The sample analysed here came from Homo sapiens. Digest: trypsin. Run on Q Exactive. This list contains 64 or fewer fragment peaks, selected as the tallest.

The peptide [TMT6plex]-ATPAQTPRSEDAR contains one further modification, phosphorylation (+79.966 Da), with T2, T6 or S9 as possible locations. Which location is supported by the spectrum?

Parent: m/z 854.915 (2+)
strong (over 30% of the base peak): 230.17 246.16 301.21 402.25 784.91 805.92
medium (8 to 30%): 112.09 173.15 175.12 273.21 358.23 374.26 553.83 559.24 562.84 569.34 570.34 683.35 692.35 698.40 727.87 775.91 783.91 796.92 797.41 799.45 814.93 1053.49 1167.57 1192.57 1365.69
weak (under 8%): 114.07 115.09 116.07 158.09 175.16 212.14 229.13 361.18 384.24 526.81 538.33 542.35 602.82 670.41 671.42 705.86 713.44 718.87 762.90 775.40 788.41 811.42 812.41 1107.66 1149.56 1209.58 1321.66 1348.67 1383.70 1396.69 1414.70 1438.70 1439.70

The site turns out to be S9: [TMT6plex]-ATPAQTPRS[Phospho]EDAR. Putting the modification on S9 matches b8++ at 526.81 and b6+ at 799.45; putting it on T6 does not. The fragment evidence, b2+ at 402.25, b4+ at 570.34 and b5+ at 698.40, agrees with S9 but not with T2.

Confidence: almost certain
Annotation: {"175.12": "y1+", "246.16": "y2+", "361.18": "y3+", "301.21": "b1+", "402.25": "b2+", "570.34": "b4+", "698.40": "b5+", "799.45": "b6+", "526.81": "b8++", "158.09": "y1-NH3+", "229.13": "y2-NH3+", "559.24": "y5-H3PO4+", "812.41": "y7-H3PO4+", "1209.58": "y11-H3PO4+", "384.24": "b2-H2O+", "1365.69": "b11-H3PO4+", "683.35": "b11-H3PO4++", "718.87": "b12-H3PO4++", "273.21": "a1+", "374.26": "a2+", "542.35": "a4+", "670.41": "a5+", "805.92": "precursor-H3PO4++", "112.09": "immonium R-NH3", "230.17": "cleaved tag"}